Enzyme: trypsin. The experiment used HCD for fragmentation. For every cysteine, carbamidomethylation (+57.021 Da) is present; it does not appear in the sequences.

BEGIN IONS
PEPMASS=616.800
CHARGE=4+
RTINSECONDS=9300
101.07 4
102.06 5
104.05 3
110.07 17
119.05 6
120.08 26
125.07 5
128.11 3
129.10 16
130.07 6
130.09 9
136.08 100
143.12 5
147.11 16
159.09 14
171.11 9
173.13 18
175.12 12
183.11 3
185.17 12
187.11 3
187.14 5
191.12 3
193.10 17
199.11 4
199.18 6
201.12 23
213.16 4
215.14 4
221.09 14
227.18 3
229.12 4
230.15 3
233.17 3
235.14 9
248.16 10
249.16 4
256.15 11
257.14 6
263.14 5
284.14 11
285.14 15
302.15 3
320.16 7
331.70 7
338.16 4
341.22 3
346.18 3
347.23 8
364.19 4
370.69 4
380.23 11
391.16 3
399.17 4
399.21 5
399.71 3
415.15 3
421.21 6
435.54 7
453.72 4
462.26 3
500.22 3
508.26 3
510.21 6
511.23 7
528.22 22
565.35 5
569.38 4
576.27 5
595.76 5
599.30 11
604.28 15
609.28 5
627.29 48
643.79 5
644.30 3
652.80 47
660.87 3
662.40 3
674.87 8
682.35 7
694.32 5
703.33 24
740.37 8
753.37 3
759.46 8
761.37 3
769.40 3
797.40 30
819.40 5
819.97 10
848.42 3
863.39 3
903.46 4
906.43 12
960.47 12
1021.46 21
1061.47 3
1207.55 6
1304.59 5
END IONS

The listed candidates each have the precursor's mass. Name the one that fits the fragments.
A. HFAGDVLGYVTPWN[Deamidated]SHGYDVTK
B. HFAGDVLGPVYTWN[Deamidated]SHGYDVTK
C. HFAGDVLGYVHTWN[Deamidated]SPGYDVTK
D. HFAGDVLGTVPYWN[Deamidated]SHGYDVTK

A, peptide HFAGDVLGYVTPWN[Deamidated]SHGYDVTK.

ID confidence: confident, 99%
Assigned peaks: 110.07 (imm H), 120.08 (imm F), 129.10 (y1-H2O), 130.09 (y1-NH3), 136.08 (imm Y), 143.12 (internal LG-CO), 147.11 (y1), 159.09 (imm W), 171.11 (internal LG), 173.13 (internal VT-CO), 183.11 (internal VT-H2O), 185.17 (internal VL-CO), 193.10 (internal GY-CO), 199.11 (internal TP), 201.12 (internal VT), 213.16 (internal VL), 221.09 (internal GY), 230.15 (y2-H2O), 235.14 (internal YV-CO), 248.16 (y2), 256.15 (internal PW-CO), 257.14 (a2), 263.14 (internal YV), 284.14 (internal PW), 285.14 (b2), 320.16 (internal GYV), 338.16 (b3-H2O), 346.18 (internal YVT-H2O), 347.23 (y3), 364.19 (internal YVT), 370.69 (b7(2+)), 391.16 (internal FAGD), 399.17 (internal PWN[Deamidated]), 421.21 (internal GYVT), 435.54 (y11(3+)), 453.72 (y8(2+)), 462.26 (y4), 510.21 (b5-H2O), 511.23 (y9(2+)), 528.22 (b5), 595.76 (y10-NH3(2+)), 599.30 (a6), 604.28 (y10(2+)), 609.28 (b6-H2O), 627.29 (b6), 643.79 (y11-H2O(2+)), 652.80 (y11(2+)), 682.35 (y6), 694.32 (y12-H2O(2+)), 703.33 (y12(2+)), 740.37 (b7), 769.40 (a8), 797.40 (b8), 819.40 (y7), 906.43 (y8), 960.47 (b9), 1021.46 (y9), 1207.55 (y10), 1304.59 (y11)